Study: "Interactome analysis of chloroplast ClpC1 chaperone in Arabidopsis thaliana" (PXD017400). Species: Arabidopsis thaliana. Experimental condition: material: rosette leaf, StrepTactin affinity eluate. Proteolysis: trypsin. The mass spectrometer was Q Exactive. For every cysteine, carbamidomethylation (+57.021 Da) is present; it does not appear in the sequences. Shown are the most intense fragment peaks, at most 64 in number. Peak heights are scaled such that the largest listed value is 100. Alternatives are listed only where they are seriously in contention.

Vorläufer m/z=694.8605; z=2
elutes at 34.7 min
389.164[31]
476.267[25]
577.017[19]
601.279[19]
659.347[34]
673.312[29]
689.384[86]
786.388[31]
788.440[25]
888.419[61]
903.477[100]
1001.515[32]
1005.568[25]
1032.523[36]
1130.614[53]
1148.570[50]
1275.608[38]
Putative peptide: LGWEDVGGVTDIK (prob. 0.99)
Modifications: none
Error: +5.8 ppm
Matched intensity: 47%
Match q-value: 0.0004
Observed mass: 1387.706 Da
What each peak is:
903.477 → y9
689.384 → y7
1275.608 → y12
1032.523 → y10
476.267 → y4
788.440 → y8
601.279 → y11-NH3(2+)